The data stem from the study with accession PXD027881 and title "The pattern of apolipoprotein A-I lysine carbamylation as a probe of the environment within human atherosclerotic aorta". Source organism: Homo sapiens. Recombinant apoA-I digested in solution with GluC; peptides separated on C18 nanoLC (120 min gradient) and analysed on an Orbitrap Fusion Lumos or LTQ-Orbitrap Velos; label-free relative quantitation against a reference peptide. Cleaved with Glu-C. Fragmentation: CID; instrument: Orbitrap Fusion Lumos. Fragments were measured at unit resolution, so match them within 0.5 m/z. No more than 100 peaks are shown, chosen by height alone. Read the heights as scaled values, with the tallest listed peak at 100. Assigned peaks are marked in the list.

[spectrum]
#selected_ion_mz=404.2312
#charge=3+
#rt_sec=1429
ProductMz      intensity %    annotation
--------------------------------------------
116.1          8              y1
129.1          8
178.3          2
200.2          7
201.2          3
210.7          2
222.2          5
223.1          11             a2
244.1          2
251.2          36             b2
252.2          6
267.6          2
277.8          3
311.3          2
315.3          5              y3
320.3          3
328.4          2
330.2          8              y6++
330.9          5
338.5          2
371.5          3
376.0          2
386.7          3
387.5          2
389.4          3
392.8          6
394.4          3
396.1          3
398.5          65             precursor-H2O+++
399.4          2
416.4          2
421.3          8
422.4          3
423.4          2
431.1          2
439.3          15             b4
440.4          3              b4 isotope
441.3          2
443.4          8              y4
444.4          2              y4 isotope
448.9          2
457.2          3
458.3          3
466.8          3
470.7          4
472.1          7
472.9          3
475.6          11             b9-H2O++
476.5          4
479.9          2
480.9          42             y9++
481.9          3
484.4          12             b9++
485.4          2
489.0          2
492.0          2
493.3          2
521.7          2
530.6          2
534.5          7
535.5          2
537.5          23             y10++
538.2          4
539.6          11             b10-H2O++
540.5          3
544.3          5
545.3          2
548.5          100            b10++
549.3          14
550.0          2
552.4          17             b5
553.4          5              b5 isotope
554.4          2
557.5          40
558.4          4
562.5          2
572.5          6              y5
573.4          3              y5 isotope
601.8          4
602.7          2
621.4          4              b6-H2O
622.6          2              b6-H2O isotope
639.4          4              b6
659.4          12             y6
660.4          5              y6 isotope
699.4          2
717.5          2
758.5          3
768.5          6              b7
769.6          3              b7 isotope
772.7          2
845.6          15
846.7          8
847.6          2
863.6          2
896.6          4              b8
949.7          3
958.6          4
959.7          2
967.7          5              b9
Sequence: HLSTLSEKAKP 99%
Modifications: none; Monoisotopic mass: 1209.6717 Da; Precursor error: +0.0 ppm; Bond coverage: 9 of 10; Protein: Apolipoprotein A-I (APOA1, P02647); Protein's organism: Homo sapiens; Neutral mass: 1209.672 Da; Peptide ends: one end was not made by the enzyme